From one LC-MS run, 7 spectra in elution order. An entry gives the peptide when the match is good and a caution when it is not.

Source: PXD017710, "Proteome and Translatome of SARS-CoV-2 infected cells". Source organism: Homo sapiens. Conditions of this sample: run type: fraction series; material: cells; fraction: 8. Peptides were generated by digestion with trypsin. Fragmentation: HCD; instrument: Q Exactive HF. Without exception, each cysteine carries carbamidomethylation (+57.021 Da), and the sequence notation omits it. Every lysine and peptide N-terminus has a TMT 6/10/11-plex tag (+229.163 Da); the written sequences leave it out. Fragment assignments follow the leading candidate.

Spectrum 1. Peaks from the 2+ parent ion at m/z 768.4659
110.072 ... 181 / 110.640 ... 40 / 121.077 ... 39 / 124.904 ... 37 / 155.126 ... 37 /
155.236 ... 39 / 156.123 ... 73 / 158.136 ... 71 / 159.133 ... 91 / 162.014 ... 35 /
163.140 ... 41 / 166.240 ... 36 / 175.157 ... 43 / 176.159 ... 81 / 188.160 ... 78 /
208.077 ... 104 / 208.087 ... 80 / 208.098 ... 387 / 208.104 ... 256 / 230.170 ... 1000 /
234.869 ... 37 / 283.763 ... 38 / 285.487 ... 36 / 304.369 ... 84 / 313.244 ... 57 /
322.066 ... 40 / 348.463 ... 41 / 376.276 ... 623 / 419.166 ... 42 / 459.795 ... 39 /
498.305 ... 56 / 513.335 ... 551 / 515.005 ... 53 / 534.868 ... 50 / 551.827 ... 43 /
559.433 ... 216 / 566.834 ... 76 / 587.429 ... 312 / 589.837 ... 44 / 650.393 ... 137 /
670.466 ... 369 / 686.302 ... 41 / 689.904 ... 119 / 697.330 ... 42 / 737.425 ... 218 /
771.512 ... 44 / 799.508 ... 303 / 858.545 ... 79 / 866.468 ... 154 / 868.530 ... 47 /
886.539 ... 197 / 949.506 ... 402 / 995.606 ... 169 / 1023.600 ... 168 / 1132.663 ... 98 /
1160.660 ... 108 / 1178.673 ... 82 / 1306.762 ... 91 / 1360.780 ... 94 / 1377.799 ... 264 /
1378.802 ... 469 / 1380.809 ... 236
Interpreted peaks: 376.276 y1; 513.335 y2; 650.393 y3; 737.425 y4; 866.468 y5; 949.506 y6; 587.429 b1; 670.466 b2; 799.508 b3; 886.539 b4; 1023.600 b5; 1160.660 b6; 868.530 b4-18; 559.433 a1; 771.512 a3; 858.545 a4; 995.606 a5; 1132.663 a6; 110.072 imm H; 230.170 cleaved tag
Shortlist:
- KT(-h2o)ESHHK - 90%
Intensity explained: 59%
Bond coverage: 6 of 6
Observed mass: 1534.917 Da

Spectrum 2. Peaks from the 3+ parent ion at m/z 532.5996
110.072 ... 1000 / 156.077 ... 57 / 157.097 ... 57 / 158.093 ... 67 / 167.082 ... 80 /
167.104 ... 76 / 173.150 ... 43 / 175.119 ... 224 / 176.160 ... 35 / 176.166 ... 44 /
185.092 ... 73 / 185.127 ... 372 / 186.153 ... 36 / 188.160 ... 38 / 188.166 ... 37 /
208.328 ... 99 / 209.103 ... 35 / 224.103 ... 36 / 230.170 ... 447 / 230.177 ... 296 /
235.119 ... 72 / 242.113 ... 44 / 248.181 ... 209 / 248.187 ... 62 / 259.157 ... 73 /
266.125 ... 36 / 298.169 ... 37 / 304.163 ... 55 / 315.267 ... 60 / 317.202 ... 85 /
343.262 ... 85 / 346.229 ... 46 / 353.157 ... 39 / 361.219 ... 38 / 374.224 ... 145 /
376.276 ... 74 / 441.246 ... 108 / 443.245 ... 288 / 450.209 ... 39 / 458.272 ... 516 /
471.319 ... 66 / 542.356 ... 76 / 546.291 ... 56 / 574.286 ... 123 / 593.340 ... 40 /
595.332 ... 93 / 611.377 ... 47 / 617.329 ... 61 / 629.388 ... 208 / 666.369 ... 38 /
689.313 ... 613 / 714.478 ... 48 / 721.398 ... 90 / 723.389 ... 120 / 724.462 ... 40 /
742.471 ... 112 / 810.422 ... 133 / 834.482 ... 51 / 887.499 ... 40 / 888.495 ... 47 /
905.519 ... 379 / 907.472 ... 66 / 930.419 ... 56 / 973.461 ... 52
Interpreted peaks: 175.119 y1; 361.219 y3; 458.272 y4; 595.332 y5; 298.169 y5(2+); 666.369 y6; 723.389 y7; 810.422 y8; 907.472 y9; 317.202 b1; 374.224 b2; 443.245 b3; 574.286 b4; 689.313 b5; 930.419 b8; 158.093 y1-17; 441.246 y4-17; 346.229 a2; 546.291 a4; 157.097 internal-PS-28; 167.082 internal-PS-18; 185.092 internal-PS; 209.103 internal-AH; 224.103 internal-PSG-18; 235.119 internal-HP; 242.113 internal-PSG; 266.125 internal-GAH; 353.157 internal-SGAH; 450.209 internal-PSGAH; 110.072 imm H; 230.170 cleaved tag
Shortlist:
- SGS(-h2o)MDPSGAHPSVR - 90%
Intensity explained: 61%
Bond coverage: 12 of 13
Source protein: KH domain-containing, RNA-binding, signal transduction-associated protein 1 (KHDRBS1, Q07666)
Observed mass: 1594.777 Da

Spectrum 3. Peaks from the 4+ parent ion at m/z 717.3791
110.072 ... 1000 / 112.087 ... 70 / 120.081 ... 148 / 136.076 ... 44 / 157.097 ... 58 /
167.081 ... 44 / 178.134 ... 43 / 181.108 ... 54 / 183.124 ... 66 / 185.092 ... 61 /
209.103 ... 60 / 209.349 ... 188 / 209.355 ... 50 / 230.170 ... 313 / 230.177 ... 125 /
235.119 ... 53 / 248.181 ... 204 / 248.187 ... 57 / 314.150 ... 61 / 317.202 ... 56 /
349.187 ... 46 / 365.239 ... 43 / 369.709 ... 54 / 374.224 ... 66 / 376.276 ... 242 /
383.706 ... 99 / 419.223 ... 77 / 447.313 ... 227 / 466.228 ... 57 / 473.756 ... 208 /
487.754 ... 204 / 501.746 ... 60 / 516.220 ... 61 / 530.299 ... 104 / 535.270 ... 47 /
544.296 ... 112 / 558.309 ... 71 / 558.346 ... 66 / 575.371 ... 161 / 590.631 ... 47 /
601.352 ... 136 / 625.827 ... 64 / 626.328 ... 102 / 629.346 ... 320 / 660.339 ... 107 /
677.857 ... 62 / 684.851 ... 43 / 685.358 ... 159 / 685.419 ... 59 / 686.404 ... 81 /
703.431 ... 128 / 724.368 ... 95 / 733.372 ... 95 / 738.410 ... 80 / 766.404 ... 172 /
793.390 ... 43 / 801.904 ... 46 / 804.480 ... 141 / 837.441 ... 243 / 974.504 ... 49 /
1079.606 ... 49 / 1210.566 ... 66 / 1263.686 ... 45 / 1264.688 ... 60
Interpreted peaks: 376.276 y1; 447.313 y2; 575.371 y3; 703.431 y4; 804.480 y5; 1079.606 y7; 1263.686 y9; 317.202 b1; 374.224 b2; 558.309 b4; 629.346 b5; 766.404 b6; 383.706 b6(2+); 837.441 b7; 419.223 b7(2+); 974.504 b8; 487.754 b8(2+); 544.296 b9(2+); 625.827 b10(2+); 733.372 b12(2+); 801.904 b13(2+); 558.346 y3-17; 685.419 y4-18; 686.404 y4-17; 660.339 b11-18(2+); 724.368 b12-18(2+); 793.390 b13-17(2+); 601.352 a5; 738.410 a6; 157.097 internal-PS-28; 167.081 internal-PS-18; 181.108 internal-AH-28; 185.092 internal-PS; 209.103 internal-AH; 235.119 internal-HP; 516.220 internal-YSQH; 110.072 imm H; 120.081 imm F; 136.076 imm Y; 230.170 cleaved tag; 626.328 b10(2+) iso1; 1264.688 y9 iso1
Shortlist:
- SGPSAHAHLYSQHPSFQTQQAK selected as M+1 - 99%
Intensity explained: 74%
Bond coverage: 17 of 21
Source protein: Zinc finger protein 687 (ZNF687, Q8N1G0)
Observed mass: 2865.487 Da (M+1 peak)

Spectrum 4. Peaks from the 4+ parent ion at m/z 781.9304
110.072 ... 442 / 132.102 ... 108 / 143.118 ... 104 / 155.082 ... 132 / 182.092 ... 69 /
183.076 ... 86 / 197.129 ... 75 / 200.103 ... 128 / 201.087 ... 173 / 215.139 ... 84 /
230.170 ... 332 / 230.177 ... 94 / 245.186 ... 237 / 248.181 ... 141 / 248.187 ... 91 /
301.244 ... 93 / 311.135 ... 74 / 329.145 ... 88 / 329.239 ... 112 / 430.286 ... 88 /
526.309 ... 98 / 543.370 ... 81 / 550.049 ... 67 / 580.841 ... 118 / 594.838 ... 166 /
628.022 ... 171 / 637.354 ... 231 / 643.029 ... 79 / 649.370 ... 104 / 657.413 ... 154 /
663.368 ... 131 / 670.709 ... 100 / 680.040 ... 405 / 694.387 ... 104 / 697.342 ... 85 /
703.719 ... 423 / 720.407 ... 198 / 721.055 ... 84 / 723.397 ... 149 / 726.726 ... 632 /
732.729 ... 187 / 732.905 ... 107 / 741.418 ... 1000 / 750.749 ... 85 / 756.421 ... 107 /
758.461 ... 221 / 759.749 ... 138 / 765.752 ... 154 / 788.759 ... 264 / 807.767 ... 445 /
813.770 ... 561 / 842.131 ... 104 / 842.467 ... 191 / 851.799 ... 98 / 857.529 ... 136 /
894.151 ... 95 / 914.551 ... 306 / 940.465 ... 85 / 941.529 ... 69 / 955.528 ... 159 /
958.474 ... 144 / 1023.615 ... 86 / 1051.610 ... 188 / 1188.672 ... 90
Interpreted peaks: 132.102 y1; 245.186 y2; 329.239 b1; 430.286 b2; 543.370 b3; 657.413 b4; 758.461 b5; 857.529 b6; 914.551 b7; 1051.610 b8; 526.309 b8(2+); 1188.672 b9; 594.838 b9(2+); 663.368 b10(2+); 741.418 b11(2+); 955.528 b15(2+); 637.354 b15(3+); 680.040 b16(3+); 703.719 b17(3+); 732.729 b18(3+); 765.752 b19(3+); 813.770 b21(3+); 894.151 b23(3+); 732.905 b11-17(2+); 301.244 a1; 1023.615 a8; 183.076 internal-AE-18; 197.129 internal-TL-18; 200.103 internal-QA; 201.087 internal-AE; 215.139 internal-TL; 311.135 internal-QAE-18; 329.145 internal-QAE; 110.072 imm H; 230.170 cleaved tag
Shortlist:
- VTLNTVGHHHRPPPHQASVSGIQAELL - 99%
Intensity explained: 63%
Bond coverage: 20 of 26
Source protein: Cadherin-1 (CDH1, P12830)
Observed mass: 3123.692 Da

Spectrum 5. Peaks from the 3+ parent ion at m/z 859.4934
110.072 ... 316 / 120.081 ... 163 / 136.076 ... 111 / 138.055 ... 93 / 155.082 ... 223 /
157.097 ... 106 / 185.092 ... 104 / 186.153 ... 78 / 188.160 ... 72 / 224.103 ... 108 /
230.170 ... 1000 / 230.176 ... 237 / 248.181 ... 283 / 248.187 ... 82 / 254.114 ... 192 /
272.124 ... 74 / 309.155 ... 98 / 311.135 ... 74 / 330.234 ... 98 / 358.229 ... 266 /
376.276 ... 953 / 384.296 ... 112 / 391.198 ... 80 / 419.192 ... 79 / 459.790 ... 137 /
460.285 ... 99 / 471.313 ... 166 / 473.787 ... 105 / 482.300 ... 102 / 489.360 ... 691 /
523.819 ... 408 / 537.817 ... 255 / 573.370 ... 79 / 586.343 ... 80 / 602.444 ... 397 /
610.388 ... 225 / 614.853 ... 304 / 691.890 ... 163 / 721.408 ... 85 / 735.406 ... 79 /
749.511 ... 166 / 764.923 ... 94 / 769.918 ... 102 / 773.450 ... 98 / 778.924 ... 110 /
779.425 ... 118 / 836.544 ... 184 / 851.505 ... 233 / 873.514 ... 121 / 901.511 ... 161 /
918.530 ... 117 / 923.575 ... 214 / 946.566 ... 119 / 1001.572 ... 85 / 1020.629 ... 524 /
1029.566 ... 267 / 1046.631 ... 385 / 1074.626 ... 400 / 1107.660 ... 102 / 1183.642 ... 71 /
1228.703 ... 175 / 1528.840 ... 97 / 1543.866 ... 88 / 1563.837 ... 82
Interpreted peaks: none made
Shortlist: none found
Observed mass: 2575.458 Da

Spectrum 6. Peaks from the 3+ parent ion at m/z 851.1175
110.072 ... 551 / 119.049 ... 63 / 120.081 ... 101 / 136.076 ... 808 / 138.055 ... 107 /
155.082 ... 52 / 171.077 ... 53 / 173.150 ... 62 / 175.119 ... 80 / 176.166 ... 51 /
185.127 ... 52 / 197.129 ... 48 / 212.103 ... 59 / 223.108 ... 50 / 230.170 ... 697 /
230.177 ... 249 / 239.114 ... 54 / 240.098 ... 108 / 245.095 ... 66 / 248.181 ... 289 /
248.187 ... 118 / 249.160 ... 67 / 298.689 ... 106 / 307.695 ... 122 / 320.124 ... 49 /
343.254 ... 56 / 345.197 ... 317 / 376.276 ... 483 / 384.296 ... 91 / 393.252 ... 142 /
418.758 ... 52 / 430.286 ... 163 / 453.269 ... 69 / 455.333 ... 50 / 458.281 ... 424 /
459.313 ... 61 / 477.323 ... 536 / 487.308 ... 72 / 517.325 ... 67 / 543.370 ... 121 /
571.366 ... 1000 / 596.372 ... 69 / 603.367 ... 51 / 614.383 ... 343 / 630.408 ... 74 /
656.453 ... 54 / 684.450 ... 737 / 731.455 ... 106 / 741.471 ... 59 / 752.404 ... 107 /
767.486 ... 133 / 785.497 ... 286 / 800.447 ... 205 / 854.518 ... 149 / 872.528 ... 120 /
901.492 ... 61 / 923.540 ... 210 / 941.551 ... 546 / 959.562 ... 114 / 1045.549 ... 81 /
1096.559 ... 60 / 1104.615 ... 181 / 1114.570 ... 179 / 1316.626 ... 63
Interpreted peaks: 376.276 y1; 477.323 y2; 614.383 y3; 307.695 y3(2+); 800.447 y5; 901.492 y6; 1045.549 y8; 1114.570 y9; 1316.626 y11; 345.197 b1; 458.281 b2; 571.366 b3; 684.450 b4; 785.497 b5; 872.528 b6; 959.562 b7; 459.313 y2-18; 596.372 y3-18; 298.689 y3-18(2+); 1096.559 y9-18; 767.486 b5-18; 854.518 b6-18; 941.551 b7-18; 1104.615 b8-18; 430.286 a2; 543.370 a3; 656.453 a4; 239.114 internal-HT; 110.072 imm H; 136.076 imm Y; 230.170 cleaved tag
Shortlist:
- DLLLTSSYLSDS(-h2o)GSTGEHTK - 80%
Observed mass: 2550.331 Da

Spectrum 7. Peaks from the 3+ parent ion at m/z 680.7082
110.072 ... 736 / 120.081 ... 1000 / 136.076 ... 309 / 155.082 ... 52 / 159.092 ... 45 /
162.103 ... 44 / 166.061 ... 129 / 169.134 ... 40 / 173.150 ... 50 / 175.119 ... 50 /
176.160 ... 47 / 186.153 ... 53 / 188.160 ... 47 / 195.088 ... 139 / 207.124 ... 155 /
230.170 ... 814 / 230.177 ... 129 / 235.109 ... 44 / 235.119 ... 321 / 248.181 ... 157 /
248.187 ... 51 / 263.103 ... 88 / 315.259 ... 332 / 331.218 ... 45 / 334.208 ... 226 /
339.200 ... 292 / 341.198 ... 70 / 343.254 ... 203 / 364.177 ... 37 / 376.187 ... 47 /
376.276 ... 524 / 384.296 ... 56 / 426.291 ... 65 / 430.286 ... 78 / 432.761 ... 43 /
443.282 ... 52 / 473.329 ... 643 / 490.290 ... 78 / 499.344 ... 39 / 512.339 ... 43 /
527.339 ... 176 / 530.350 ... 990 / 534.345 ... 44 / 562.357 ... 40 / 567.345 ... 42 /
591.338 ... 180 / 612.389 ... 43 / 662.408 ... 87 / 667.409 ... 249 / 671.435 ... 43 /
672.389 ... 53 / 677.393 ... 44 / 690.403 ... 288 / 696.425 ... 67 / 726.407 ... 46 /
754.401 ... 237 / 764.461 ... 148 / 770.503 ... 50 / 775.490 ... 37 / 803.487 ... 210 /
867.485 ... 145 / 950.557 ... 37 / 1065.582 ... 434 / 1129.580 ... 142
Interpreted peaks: 376.276 y1; 473.329 y2; 530.350 y3; 667.409 y4; 334.208 y4(2+); 764.461 y5; 343.254 b1; 490.290 b2; 591.338 b3; 754.401 b4; 867.485 b5; 1129.580 b7; 512.339 y3-18; 426.291 b2-64; 527.339 b3-64; 690.403 b4-64; 803.487 b5-64; 950.557 b6-64; 1065.582 b7-64; 315.259 a1; 726.407 a4; 155.082 internal-GP; 195.088 internal-HG; 207.124 internal-PH-28; 235.109 internal-FD-28; 235.119 internal-PH; 263.103 internal-FD; 376.187 internal-LFD; 110.072 imm H; 120.081 imm F; 136.076 imm Y; 230.170 cleaved tag
Shortlist:
- IM(ox)TYLFDFPHGPK - 99%
Intensity explained: 81%
Bond coverage: 11 of 12
Source protein: Cytosolic purine 5'-nucleotidase (NT5C2, P49902)
Observed mass: 2039.103 Da